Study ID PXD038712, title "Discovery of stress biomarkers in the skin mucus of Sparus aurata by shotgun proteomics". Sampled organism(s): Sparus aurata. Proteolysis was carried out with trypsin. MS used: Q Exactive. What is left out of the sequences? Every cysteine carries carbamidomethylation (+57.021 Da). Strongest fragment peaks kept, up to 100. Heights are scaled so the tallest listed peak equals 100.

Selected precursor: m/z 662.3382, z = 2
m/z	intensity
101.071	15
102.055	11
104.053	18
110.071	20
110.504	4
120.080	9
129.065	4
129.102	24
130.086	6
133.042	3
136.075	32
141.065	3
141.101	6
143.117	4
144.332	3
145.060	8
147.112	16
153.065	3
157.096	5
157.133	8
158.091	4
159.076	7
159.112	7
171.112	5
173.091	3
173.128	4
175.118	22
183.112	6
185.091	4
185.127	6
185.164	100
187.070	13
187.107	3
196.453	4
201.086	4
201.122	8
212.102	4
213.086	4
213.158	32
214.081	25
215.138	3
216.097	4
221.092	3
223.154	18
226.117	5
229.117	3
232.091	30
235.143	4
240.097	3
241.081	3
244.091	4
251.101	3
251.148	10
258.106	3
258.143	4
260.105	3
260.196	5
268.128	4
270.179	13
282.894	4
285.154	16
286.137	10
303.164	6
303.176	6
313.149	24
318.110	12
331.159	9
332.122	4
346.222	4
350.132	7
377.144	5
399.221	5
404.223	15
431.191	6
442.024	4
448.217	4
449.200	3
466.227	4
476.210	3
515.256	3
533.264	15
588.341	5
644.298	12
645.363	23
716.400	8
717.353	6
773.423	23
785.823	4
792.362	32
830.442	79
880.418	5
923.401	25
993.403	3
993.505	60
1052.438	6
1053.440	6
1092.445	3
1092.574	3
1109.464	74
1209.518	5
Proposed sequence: SGSVYGGAGGSGVRI
Posterior probability: 0.99
Modifications: none
Molecular formula: C55H90N18O20
Calculated monoisotopic mass: 1322.6579 Da
Precursor mass error: +3.0 ppm
Matched intensity: 30%
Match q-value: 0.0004
From protein: Keratin, type I cytoskeletal 13-like (LOC115575999, A0A671WEC4)
Residues: 23-37
Protein's organism: Sparus aurata
Termini: one end was not made by the enzyme
Explained peaks: 136.075 = immonium Y, 145.060 = b2, 214.081 = b3-H2O, 232.091 = b3, 303.164 = a4, 313.149 = b4-H2O, 331.159 = b4, 476.210 = b5-H2O, 588.341 = y6, 645.363 = y7, 716.400 = y8, 773.423 = y9, 830.442 = y10, 993.505 = y11, 1092.574 = y12